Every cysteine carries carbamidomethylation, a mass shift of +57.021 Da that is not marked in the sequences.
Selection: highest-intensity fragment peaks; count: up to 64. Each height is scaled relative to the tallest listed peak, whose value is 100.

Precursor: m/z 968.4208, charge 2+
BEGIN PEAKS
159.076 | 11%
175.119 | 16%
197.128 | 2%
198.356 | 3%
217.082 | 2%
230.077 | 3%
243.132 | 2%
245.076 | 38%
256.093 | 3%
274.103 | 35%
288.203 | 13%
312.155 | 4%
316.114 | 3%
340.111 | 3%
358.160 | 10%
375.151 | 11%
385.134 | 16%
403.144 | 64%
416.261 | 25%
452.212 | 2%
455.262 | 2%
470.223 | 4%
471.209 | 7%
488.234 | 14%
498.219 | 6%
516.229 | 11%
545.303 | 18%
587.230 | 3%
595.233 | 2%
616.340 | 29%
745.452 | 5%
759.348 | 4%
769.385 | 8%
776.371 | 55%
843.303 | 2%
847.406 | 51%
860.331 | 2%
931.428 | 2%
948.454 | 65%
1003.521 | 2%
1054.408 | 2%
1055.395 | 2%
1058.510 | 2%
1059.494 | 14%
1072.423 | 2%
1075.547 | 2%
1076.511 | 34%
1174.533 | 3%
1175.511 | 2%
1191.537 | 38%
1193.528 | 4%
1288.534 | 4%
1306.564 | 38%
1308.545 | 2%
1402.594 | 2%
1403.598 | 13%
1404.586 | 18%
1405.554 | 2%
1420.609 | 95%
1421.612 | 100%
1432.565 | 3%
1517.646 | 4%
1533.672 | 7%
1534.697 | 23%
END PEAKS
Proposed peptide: SADEINDDQTACAEQLR, probability 0.99
Mods: only the fixed ones; Calculated mass: 1934.8276 Da; Error: -0.3 ppm; Share of listed intensity explained: 86%; Bond coverage: 15 of 16; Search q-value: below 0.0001; Species: Sordaria macrospora; Precursor neutral mass: 1934.827 Da; Residues the ladder does not order: S1-A2
Marked peaks:
BEGIN PEAKS
159.076 | 11% b2
175.119 | 16% y1
197.128 | 2% unknown
198.356 | 3% unknown
217.082 | 2% int(DE-CO)
230.077 | 3% int(ND)
243.132 | 2% int(EI)
245.076 | 38% int(DE)
256.093 | 3% b3-H2O
274.103 | 35% b3
288.203 | 13% y2
312.155 | 4% unknown
316.114 | 3% int(ADE)
340.111 | 3% unknown
358.160 | 10% int(DEI)
375.151 | 11% a4
385.134 | 16% b4-H2O
403.144 | 64% b4
416.261 | 25% y3
452.212 | 2% unknown
455.262 | 2% unknown
470.223 | 4% unknown
471.209 | 7% unknown
488.234 | 14% a5
498.219 | 6% b5-H2O
516.229 | 11% b5
545.303 | 18% y4
587.230 | 3% unknown
595.233 | 2% unknown
616.340 | 29% y5
745.452 | 5% unknown
759.348 | 4% y6-NH3
769.385 | 8% unknown
776.371 | 55% y6
843.303 | 2% b8-NH3
847.406 | 51% y7
860.331 | 2% b8
931.428 | 2% y8-NH3
948.454 | 65% y8
1003.521 | 2% unknown
1054.408 | 2% unknown
1055.395 | 2% unknown
1058.510 | 2% y9-H2O
1059.494 | 14% y9-NH3
1072.423 | 2% unknown
1075.547 | 2% unknown
1076.511 | 34% y9
1174.533 | 3% unknown
1175.511 | 2% unknown
1191.537 | 38% y10
1193.528 | 4% unknown
1288.534 | 4% unknown
1306.564 | 38% y11
1308.545 | 2% unknown
1402.594 | 2% y12-H2O
1403.598 | 13% unknown
1404.586 | 18% unknown
1405.554 | 2% unknown
1420.609 | 95% y12
1421.612 | 100% y12 13C
1432.565 | 3% unknown
1517.646 | 4% unknown
1533.672 | 7% unknown
1534.697 | 23% unknown
END PEAKS

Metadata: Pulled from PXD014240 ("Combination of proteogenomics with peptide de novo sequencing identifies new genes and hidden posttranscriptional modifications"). Organism(s): Sordaria macrospora. Sample conditions: strain: R19027 (wild type); genotype: wild type; genome: PRJNA391581; material: mycelium; time: 7 days; medium: BMM liquid medium; method: trypsin digestion, pH 8. Digestion: trypsin.